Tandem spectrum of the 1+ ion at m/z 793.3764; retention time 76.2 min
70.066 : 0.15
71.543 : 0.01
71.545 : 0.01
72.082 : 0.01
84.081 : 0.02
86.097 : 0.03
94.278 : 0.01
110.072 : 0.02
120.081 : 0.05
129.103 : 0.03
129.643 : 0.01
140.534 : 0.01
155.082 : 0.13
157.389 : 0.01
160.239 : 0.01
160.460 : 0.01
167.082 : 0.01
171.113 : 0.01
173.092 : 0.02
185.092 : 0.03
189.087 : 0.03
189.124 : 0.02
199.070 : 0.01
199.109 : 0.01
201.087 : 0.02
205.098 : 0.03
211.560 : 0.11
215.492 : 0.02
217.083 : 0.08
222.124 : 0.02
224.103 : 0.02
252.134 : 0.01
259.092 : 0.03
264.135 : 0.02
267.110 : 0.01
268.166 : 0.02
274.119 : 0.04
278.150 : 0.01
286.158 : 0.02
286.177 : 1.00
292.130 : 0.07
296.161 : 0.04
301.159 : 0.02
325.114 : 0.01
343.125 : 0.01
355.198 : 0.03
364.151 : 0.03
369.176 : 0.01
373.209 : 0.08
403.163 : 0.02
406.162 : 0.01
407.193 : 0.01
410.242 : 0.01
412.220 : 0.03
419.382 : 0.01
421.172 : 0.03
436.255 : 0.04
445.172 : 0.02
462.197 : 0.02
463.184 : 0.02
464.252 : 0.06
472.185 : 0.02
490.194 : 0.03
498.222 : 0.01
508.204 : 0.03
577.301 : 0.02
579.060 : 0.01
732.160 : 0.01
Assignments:
70.066	imm P
86.097	imm L/I
120.081	imm F
155.082	internal PG
167.082	internal SP-18
171.113	y2-18
185.092	internal SP
189.087	a2
189.124	y2
205.098	internal FG
217.083	b2
268.166	y3-18
274.119	internal FGS-18
286.177	y3
292.130	internal FGS
355.198	y4-18
364.151	b3
373.209	y4
403.163	b4-18
412.220	y5-18
421.172	b4
490.194	b5-18
508.204	b5
577.301	y6
Best candidate: SEFGSPGL
Posterior probability: 0.99
PTMs: none; Error: +4.7 ppm; Intensity explained: 70%; Backbone bonds with an ion: 5 of 7; Protein's organism: Homo sapiens; Neutral mass: 792.369 Da; Residues the ladder does not order: S1-E2, G7-L8

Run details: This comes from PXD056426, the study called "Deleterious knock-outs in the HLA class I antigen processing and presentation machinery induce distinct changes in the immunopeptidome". The sample originates from Homo sapiens. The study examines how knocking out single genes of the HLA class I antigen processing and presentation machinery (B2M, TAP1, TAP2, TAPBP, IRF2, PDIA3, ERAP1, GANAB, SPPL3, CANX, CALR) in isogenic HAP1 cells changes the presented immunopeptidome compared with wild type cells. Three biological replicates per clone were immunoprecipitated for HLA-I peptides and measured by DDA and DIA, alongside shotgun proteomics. Experimental condition: strain: HAP1; material: cultured cells; extract: HLA class I immunopeptides (W6/32 immunoprecipitation). The peptides were measured without protease digestion. Fragmentation was carried out by HCD, with Q Exactive HF as the instrument.